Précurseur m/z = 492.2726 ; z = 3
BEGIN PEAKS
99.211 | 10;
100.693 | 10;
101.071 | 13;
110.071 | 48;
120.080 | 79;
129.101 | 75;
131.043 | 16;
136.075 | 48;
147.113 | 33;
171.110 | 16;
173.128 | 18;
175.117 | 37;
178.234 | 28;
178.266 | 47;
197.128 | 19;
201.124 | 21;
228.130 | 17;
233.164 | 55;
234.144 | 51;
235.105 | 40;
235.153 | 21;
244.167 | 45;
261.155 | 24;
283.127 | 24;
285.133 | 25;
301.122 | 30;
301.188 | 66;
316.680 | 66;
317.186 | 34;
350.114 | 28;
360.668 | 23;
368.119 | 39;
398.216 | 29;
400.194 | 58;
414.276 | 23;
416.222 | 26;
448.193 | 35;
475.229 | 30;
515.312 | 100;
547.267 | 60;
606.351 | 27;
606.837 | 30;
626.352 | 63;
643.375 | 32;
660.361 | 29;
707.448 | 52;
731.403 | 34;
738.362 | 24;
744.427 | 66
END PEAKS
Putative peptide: VYHFIATQTLGPK [99%]
Formula: C70H107N17O18
Calculated mass: 1473.7980 Da
Precursor error: -1.4 ppm
Share of listed intensity explained: 51%
Bond coverage: 11 of 12
Measured neutral mass: 1473.796 Da
Stretches of unproven order: V1-Y2
Fragment assignments: 101.07 Imm-Q | 110.07 Imm-H | 120.08 Imm-F | 129.10 y_1-H2O | 136.08 Imm-Y | 147.11 y_1 | 244.17 y_2 | 285.13 int(HF) | 301.19 y_3 | 398.22 int(HFI) | 400.19 b_3 | 414.28 y_4 | 515.31 y_5 | 547.27 b_4 | 606.84 y_11^2+ | 626.35 y_6-NH3 | 643.38 y_6 | 660.36 b_5 | 744.43 y_7

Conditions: The sample: organism: Saccharomyces cerevisiae. The sample was digested using trypsin. The experiment used HCD for fragmentation.